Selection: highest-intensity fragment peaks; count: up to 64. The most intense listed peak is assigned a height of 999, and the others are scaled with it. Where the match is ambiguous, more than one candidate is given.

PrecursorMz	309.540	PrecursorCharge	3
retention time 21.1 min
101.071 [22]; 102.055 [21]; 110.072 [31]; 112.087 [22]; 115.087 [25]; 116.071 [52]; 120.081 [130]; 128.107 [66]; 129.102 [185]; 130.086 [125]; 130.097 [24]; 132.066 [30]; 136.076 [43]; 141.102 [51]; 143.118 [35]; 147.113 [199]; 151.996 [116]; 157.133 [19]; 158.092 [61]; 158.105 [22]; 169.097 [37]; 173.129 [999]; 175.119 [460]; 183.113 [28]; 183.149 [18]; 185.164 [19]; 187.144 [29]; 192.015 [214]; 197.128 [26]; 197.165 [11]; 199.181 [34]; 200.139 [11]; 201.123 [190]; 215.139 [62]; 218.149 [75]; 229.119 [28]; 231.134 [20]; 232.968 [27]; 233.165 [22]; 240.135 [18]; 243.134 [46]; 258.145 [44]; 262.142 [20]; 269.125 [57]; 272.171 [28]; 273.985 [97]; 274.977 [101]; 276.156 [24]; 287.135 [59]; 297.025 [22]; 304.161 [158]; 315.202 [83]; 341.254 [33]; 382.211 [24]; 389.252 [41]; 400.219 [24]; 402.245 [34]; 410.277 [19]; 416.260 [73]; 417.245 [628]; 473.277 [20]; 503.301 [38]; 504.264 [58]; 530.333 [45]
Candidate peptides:
* KVIISAPAK: highly likely
Mods: none
Calculated monoisotopic mass: 925.5961 Da
Explained intensity: 17%
Backbone bonds with an ion: 4 of 8
Observed mass: 925.598 Da
Residues whose order the peaks leave open: K1-I3, I4-A6
Annotated peaks:
| m/z | ion |
|---|---|
| 147.11 | y1 |
| 218.15 | y2 |
| 315.20 | y3 |
| 158.11 | y3++ |
| 341.25 | b3 |
| 129.10 | y1-H2O |
| 130.09 | y1-NH3 |
| 200.14 | y2-H2O |
| 201.12 | y2-NH3 |

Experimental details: The sample was digested using trypsin. Instrument: Q Exactive HF, HCD.